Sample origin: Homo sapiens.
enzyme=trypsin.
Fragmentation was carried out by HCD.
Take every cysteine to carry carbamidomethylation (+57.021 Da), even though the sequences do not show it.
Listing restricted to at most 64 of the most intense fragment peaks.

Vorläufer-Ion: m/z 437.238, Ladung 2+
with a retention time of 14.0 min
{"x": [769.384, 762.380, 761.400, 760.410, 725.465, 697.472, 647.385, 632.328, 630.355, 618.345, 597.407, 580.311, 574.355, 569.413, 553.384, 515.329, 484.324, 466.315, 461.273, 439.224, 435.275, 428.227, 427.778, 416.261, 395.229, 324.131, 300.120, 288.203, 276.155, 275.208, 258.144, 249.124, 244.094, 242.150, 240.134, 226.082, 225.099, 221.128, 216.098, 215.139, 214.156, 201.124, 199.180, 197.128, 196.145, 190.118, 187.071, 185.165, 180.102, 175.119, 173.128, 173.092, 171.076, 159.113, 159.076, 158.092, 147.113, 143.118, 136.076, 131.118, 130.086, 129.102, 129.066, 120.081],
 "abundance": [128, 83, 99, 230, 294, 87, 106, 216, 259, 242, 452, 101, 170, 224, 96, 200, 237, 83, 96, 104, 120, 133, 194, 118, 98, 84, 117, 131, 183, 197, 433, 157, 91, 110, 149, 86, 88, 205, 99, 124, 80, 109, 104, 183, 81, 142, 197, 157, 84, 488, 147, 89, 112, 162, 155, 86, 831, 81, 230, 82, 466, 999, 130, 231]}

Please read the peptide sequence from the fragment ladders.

The precursor has m/z 437.238 and charge 2+, which gives a neutral mass of 872.461 Da.

Series: y; read from: C-terminus; start: water plus a proton (19.018):
y1 147.113: +128.095 = K
y2 275.208: +128.095 = K
y ion 461.273: +186.065 = tentatively W, or A + D, or E + G, order unknown
y ion 574.355: +113.082 = L/I
y ion 760.410: +186.055 = tentatively A + D, or E + G, order unknown
Last y ion to MH+: 113.06 = A with the terminal +42.01

b series | from N-terminus | start H+ (1.007):
b ion 171.076: +170.069 = an open gap
b ion 300.120: +129.044 = E

From b 171.076, y 760.410 and the neutral mass: 57.01 = G

These singly charged ions give only part of the sequence: [+42.0106]-AGEL<186.065>KK. Read L as L or I.

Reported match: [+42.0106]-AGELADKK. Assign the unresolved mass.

AD accounts for the 186.065 gap (calc. 186.064).
Whole peptide: calculated 872.460 Da, measured 872.461.

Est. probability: 99%
Identified fragments: 147.113: y_1; 275.208: y_2; 461.273: y_4; 574.355: y_5; 760.410: y_7; 171.076: b_2; 300.120: b_3; 129.102: y_1-H2O; 130.086: y_1-NH3; 428.227: prec-H2O++